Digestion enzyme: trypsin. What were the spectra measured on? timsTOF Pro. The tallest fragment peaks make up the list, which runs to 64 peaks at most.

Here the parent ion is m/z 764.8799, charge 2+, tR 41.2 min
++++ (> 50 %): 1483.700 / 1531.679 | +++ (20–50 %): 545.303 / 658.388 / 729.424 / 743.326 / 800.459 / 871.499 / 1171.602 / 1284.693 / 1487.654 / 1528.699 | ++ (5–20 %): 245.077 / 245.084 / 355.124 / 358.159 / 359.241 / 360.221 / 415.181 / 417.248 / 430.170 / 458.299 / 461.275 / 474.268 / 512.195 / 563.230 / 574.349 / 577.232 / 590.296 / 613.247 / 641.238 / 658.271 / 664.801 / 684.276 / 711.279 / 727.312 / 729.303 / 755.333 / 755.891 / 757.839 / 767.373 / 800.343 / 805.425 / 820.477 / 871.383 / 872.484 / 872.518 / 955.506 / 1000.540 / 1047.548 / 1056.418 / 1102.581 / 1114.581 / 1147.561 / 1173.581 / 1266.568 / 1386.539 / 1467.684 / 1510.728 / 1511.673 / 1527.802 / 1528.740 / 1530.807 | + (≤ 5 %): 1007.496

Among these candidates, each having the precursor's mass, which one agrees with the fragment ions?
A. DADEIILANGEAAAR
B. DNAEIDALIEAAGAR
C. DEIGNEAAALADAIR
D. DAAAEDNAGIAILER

Answer: C (DEIGNEAAALADAIR). How many b and y ions match? 0 for A, 4 for B, 18 for C and 1 for D.

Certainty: 0.99
Fragment assignments:
  359.241 y3
  474.268 y4
  545.303 y5
  658.388 y6
  729.424 y7
  800.459 y8
  871.499 y9
  1000.540 y10
  1114.581 y11
  1171.602 y12
  1284.693 y13
  245.077 b2
  358.159 b3
  415.181 b4
  658.271 b6
  729.303 b7
  800.343 b8
  871.383 b9
  512.195 b5-NH3
  641.238 b6-NH3